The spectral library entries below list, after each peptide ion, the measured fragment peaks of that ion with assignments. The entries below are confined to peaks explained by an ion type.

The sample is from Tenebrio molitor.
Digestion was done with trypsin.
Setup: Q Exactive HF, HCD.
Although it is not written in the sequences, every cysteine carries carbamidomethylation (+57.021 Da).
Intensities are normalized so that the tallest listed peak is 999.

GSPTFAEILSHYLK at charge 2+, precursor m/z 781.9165
Peak: 110.072 / 193 (immonium H)
Peak: 120.081 / 432 (immonium F)
Peak: 129.102 / 532 (y1-18)
Peak: 130.086 / 160 (y1-17)
Peak: 136.076 / 999 (immonium Y)
Peak: 147.113 / 320 (y1)
Peak: 224.103 / 113 (b3-18)
Peak: 260.197 / 126 (y2)
Peak: 325.149 / 146 (b4-18)
Peak: 328.166 / 171 (int(PTF-18))
Peak: 346.177 / 123 (int(PTF))
Peak: 388.160 / 108 (int(SHY))
Peak: 423.264 / 139 (y3)
Peak: 472.217 / 113 (b5-18)
Peak: 501.246 / 120 (int(LSHY))
Peak: 546.253 / 123 (int(PTFAE))
Peak: 560.321 / 315 (y4)
Peak: 647.353 / 323 (y5)
Peak: 709.888 / 256 (y12(2+))
Peak: 760.437 / 340 (y6)
Peak: 873.521 / 307 (y7)
Peak: 1002.561 / 361 (y8)
Peak: 1073.598 / 576 (y9)
Peak: 1220.674 / 388 (y10)
Peak: 1321.712 / 192 (y11)
P(correct): 0.99